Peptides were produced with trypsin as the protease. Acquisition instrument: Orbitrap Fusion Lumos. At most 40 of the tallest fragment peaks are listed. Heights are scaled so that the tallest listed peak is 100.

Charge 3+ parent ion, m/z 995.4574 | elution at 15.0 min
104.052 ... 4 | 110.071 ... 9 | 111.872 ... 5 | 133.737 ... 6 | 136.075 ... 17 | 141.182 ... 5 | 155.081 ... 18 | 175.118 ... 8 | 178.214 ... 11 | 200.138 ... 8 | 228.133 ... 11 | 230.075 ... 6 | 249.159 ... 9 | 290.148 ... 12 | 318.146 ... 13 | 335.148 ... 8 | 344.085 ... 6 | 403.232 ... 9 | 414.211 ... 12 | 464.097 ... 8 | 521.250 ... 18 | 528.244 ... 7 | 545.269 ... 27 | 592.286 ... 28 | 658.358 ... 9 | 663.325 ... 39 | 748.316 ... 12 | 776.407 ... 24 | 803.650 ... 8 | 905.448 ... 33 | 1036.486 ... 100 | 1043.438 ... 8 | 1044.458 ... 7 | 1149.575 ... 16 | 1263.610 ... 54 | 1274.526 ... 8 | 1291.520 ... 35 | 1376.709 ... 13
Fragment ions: y1+ = 175.118; y2+ = 335.148; y4+ = 521.250; y5+ = 592.286; y6+ = 663.325; y7+ = 776.407; y8+ = 905.448; y9+ = 1036.486; y10+ = 1149.575; y11+ = 1263.610; y12+ = 1376.709; b3+ = 414.211; b6+ = 748.316; b11+ = 1291.520; a2+ = 249.159; PG internal = 155.081; IN-CO internal = 200.138; IN internal = 228.133; PGY internal = 318.146; PGYIN internal = 545.269; PGYINI internal = 658.358; imm(M) = 104.052; imm(H) = 110.071; imm(Y) = 136.075
Candidate peptides:
#1 YIHC(+57.02)SSPDTTEPGYINIMELAASVC(+57.02)R 99%
Modifications: carbamidomethylation on C4 and carbamidomethylation on C25
Error: -0.3 ppm
Bonds covered: 14 of 25
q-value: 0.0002
Measured neutral mass: 2983.350 Da
Residues whose order the peaks leave open: Y1-H3, C4-S6, P7-E11, P12-Y14, S23-V24